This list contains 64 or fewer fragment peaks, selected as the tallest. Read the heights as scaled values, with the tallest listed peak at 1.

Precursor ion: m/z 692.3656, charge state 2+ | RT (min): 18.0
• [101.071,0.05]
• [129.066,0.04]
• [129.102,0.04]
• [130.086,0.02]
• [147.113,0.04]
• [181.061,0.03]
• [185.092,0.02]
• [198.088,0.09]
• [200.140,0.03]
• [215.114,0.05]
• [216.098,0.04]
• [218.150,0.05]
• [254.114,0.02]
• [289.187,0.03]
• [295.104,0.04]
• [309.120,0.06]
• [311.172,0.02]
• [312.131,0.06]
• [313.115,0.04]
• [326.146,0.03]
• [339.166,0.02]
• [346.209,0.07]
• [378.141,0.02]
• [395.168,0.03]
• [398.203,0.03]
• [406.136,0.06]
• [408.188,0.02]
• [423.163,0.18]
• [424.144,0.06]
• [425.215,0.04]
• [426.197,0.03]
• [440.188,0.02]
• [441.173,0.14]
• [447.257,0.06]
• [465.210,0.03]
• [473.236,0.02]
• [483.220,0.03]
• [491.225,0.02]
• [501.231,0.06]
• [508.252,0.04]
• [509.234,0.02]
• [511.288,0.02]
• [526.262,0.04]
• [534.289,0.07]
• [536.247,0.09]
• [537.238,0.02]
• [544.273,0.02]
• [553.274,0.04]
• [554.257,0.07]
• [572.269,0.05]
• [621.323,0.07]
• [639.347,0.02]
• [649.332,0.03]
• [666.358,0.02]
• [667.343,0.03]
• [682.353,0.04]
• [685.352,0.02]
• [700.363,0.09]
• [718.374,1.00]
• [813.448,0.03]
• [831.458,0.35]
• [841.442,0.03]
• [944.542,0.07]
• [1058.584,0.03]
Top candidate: GAS[Dehydrated]QNIIPSSTGAAK (confidence 75%); or none of these (confidence 25%)
Peak identities: 147.113 is y_1, 218.150 is y_2, 289.187 is y_3, 346.209 is y_4, 447.257 is y_5, 534.289 is y_6, 621.323 is y_7, 718.374 is y_8, 831.458 is y_9, 944.542 is y_10, 1058.584 is y_11, 129.066 is b_2, 198.088 is b_3, 326.146 is b_4, 440.188 is b_5, 553.274 is b_6, 666.358 is b_7, 129.102 is y_1-H2O, 130.086 is y_1-NH3, 200.140 is y_2-H2O, 700.363 is y_8-H2O, 813.448 is y_9-H2O, 309.120 is b_4-NH3, 423.163 is b_5-NH3, 536.247 is b_6-NH3, 649.332 is b_7-NH3, 101.071 is a_2, 185.092 is internal PS, 312.131 is internal S[Dehydrated]QN, 425.215 is internal S[Dehydrated]QNI, 501.231 is internal PSSTGA

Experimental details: Enzyme used for proteolysis: trypsin. Fragmentation method: HCD.